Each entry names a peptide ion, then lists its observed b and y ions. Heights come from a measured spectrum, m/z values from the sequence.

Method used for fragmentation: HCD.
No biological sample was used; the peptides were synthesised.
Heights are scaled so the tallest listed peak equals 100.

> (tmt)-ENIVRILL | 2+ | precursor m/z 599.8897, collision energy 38
132.102 5 y1
245.186 21 y2
359.213 25 b1
421.258 100 b5²⁺
473.256 28 b2
477.800 23 b6²⁺
514.371 8 y4
534.342 37 b7²⁺
586.340 89 b3
613.440 12 y5
685.408 27 b4
726.524 8 y6
840.567 36 y7

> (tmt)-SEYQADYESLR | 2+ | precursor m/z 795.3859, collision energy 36
175.119 40 y1
288.203 6 y2
317.202 17 b1
375.235 31 y3
446.245 32 b2
504.278 4 y4
609.308 19 b3
667.341 99 y5
737.367 29 b4
782.368 9 y6
808.404 15 b5
853.405 11 y7
923.431 100 b6
981.464 9 y8
1086.494 13 b7
1144.527 23 y9
1215.537 20 b8
1273.570 12 y10
1302.569 11 b9
1415.653 10 b10

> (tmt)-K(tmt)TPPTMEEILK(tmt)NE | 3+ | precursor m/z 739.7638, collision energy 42
148.060 6 y1
262.103 5 y2
294.218 53 b1²⁺
344.742 100 b2²⁺
393.268 11 b3²⁺
423.268 1 y5²⁺
441.794 4 b4²⁺
487.790 3 y6²⁺
492.318 74 b5²⁺
557.838 36 b6²⁺
587.428 77 b1
619.361 62 y3
622.360 63 b7²⁺
686.881 60 b8²⁺
688.476 41 b2
732.445 48 y4
743.423 7 b9²⁺
765.408 3 y11²⁺
845.529 20 y5
974.572 14 y6
983.629 6 b5
1103.615 8 y7
1114.669 3 b6
1234.655 4 y8
1243.712 5 b7
1335.703 2 y9
1372.755 6 b8
1432.755 3 y10
1485.839 2 b9
1529.808 3 y11

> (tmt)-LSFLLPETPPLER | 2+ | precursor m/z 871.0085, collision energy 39
175.119 58 y1
304.162 5 y2
343.254 66 b1
417.246 2 y3
430.286 56 b2
514.298 7 y4
577.355 74 b3
611.351 41 y5
690.439 100 b4
712.399 35 y6
803.523 77 b5
841.441 4 y7
900.576 1 b6
938.494 67 y8
1029.618 9 b7
1051.578 19 y9
1130.666 7 b8
1164.662 10 y10
1311.731 6 y11
1398.763 14 y12